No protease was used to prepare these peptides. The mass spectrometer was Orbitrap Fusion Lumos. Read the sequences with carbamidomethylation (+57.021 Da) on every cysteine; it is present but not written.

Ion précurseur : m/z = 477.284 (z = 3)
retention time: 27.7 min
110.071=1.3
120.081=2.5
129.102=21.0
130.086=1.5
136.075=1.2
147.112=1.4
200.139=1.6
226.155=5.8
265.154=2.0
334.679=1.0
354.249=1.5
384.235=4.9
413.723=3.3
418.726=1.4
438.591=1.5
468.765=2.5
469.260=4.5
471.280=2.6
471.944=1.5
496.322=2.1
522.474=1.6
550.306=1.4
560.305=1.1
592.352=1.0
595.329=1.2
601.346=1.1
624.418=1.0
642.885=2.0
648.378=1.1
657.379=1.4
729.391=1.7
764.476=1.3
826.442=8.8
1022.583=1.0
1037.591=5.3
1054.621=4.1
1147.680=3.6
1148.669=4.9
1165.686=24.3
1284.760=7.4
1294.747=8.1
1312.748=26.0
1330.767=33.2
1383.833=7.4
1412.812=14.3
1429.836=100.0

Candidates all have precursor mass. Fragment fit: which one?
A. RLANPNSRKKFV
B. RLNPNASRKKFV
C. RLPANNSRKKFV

B - RLNPNASRKKFV. Matched b and y ions by option: 5 for A, 7 for B and 5 for C.

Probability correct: 99%
Explained peaks:
1429.836,precursor+
1312.748,b11+
1165.686,b10+
1294.747,b11-H2O+
1284.760,a11+
1037.591,b9+
1148.669,b10-NH3+
384.235,b3+
1147.680,b10-H2O+
471.280,precursor-H2O+++
120.081,F immonium
265.154,y2+
764.476,y6+
595.329,b5+